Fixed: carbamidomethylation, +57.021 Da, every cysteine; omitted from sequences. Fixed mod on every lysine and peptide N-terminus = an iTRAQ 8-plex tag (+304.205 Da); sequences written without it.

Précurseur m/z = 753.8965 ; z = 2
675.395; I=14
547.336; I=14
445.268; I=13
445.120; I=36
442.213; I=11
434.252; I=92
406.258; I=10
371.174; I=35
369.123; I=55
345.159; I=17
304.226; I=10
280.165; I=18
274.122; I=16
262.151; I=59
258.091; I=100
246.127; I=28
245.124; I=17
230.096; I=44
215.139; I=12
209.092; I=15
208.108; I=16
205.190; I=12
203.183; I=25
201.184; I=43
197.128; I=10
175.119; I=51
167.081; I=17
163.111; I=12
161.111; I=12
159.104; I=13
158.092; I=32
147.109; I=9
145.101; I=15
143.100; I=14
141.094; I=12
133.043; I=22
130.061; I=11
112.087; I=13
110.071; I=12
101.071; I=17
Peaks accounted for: immonium Q (101.071), immonium R-NH3 (112.087), immonium C(cam) (133.043), y1-NH3+ (158.092), y1+ (175.119), y2-NH3+ (245.124), y2+ (262.151), internal-CLA (345.159), internal-PCL (371.174), a1+ (406.258), b1+ (434.252), internal-PCLA (442.213), b2+ (547.336), b3+ (675.395)
Matches: {"EIQPCLAESR": 0.99}
Modified residues: only the fixed ones; Molecular formula: C56[13C]7H107N18[15N]O21S; Precursor mass error: -2.0 ppm; Bond coverage: 5 of 9; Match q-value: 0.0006; Source protein: E3 ubiquitin-protein ligase BRE1B (Rnf40, Q8CJB9); Residues: 887-896; Precursor neutral mass: 1505.778 Da; Residues the ladder does not order: P4-E8

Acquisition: The sample was prepared from Rattus rattus. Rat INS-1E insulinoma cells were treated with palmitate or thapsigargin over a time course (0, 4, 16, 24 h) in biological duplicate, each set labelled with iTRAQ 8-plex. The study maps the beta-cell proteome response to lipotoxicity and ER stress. Experimental condition: material: INS-1E insulinoma cells; strain: INS-1E. Enzyme used for proteolysis: trypsin. Run on LTQ Orbitrap Velos, fragmented with HCD.